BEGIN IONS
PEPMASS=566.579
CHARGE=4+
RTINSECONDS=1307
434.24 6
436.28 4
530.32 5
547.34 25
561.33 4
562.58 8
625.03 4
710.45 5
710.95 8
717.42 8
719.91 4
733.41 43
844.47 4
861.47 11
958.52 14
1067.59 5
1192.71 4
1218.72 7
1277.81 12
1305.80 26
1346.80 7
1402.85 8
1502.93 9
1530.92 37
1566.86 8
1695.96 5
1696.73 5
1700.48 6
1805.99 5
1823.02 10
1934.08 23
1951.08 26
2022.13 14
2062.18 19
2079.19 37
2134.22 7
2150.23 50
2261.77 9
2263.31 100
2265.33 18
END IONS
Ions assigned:
- 434.24: y3
- 530.32: y4-17
- 547.34: y4
- 717.42: y17^3
- 719.91: y11^2
- 733.41: y5
- 861.47: y6
- 958.52: y7
- 1192.71: b10
- 1277.81: a11
- 1305.80: b11
- 1402.85: b12
- 1502.93: a13
- 1530.92: b13
- 1566.86: y12
- 1805.99: y14-17
- 1823.02: y14
- 1934.08: y15-17
- 1951.08: y15
- 2062.18: y16-17
- 2079.19: y16
- 2150.23: y17
- 2263.31: p
Peptide call: LAKKQKQNRPIPQWIRMK
Chance of being right: 90%
Modified residues: none | Formula: C102H175N33O23S | Share of listed intensity explained: 80% | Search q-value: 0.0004 | Measured neutral mass: 2262.287 Da

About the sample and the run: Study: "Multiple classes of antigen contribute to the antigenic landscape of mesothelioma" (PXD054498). In terms of species, the sample is from Homo sapiens. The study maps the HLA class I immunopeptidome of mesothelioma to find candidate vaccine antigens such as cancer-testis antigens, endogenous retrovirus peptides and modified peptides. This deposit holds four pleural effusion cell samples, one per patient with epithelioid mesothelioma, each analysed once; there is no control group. Sample details: material: pleural effusion cells; clinical group: epithelioid malignant pleural mesothelioma; extract: HLA class I peptides (W6/32 immunoprecipitation). No protease digestion was performed before the peptides were measured. Instrument = Bruker Daltonics timsTOF series.